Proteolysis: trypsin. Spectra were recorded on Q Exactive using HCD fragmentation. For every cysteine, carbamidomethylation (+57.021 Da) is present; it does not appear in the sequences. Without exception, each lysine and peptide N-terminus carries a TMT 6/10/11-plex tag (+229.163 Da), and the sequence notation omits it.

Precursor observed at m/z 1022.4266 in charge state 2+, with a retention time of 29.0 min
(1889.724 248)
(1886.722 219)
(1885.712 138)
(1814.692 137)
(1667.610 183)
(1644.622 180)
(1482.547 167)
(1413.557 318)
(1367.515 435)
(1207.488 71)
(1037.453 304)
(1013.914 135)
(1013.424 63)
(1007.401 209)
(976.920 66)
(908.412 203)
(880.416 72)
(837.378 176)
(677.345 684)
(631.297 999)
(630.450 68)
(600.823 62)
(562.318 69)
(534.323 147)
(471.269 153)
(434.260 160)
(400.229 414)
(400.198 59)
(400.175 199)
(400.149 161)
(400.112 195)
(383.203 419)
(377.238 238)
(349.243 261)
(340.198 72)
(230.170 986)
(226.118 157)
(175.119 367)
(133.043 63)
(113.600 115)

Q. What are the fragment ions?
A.
175.119 → y1
400.229 → y4
471.269 → y5
631.297 → y6
1007.401 → y9
1207.488 → y11
1367.515 → y12
1482.547 → y13
1667.610 → y15
377.238 → b1
434.260 → b2
562.318 → b3
677.345 → b4
837.378 → b5
908.412 → b6
1037.453 → b7
1413.557 → b10
1644.622 → b12
383.203 → y4-NH3
349.243 → a1
534.323 → a3
880.416 → a6
1013.424 → precursor-H2O^2
1013.914 → precursor-NH3^2
226.118 → APG internal
133.043 → imm(C(cam))
230.170 → whole tag

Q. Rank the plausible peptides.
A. FGQDCAETCDCAPGAR
Confidence: confident

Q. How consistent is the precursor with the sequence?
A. The error is -3.0 ppm, given a calculated m/z of 1022.4296.

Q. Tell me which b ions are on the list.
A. b1, b2, b3, b4, b5, b6, b7, b10 and b12.

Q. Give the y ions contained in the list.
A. y1, y4, y5, y6, y9, y11, y12, y13 and y15.

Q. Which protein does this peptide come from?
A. Platelet endothelial aggregation receptor 1 (Pear1, B5DEG9), residues 309 to 324; the same sequence is also encoded elsewhere (other genes: 1).